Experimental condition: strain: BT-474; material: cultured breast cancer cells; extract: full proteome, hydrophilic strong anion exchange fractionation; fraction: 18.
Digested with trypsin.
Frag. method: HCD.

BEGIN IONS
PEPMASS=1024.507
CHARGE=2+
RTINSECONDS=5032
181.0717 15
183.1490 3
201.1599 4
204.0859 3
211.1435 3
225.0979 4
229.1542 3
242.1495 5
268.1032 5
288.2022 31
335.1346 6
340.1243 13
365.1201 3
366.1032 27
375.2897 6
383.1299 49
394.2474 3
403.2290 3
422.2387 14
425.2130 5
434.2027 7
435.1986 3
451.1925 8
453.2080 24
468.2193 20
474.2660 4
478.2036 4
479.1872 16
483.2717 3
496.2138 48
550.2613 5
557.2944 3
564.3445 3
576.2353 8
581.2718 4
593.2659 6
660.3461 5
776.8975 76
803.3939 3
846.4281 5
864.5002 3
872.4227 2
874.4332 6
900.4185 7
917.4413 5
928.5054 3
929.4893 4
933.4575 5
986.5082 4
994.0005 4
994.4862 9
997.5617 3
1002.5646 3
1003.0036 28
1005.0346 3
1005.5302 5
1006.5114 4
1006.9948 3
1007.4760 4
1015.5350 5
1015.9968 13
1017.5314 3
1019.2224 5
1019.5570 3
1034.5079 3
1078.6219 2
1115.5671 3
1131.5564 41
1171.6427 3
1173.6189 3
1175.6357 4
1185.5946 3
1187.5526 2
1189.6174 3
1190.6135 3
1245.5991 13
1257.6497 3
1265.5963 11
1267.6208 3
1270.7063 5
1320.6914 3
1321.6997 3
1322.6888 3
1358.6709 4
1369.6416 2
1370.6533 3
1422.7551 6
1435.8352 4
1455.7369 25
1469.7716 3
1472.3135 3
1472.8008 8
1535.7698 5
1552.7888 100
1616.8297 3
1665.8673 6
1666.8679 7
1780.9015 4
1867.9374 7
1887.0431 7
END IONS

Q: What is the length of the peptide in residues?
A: The peptide is 17 residues long.

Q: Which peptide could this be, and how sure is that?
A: (+43.01)-HSDLPPLNPTSWWADLR
Confidence: 0.99

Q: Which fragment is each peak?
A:
181.0717,b(1)
183.1490,internal-LP-CO
211.1435,internal-LP
268.1032,b(2)
288.2022,y(2)
365.1201,b(3)-H2O
383.1299,b(3)
403.2290,y(3)
422.2387,internal-PPLN
468.2193,a(4)
474.2660,y(4)
478.2036,b(4)-H2O
496.2138,b(4)
593.2659,b(5)
660.3461,y(5)
776.8975,y(13)(2+)
846.4281,y(6)
900.4185,b(8)-NH3
917.4413,b(8)
933.4575,y(7)
1015.9968,precursor-NH3(2+)
1034.5079,y(8)
1131.5564,y(9)
1245.5991,y(10)
1358.6709,y(11)
1370.6533,b(12)-H2O
1455.7369,y(12)
1535.7698,y(13)-NH3
1552.7888,y(13)
1665.8673,y(14)
1666.8679,y(14) isotope
1780.9015,y(15)
1867.9374,y(16)

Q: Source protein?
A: Protein spinster homolog 1 (SPNS1, Q9H2V7), residues 249 to 265.

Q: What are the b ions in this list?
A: b1, b2, b3, b4, b5 and b8.

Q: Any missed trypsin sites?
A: Count: 0.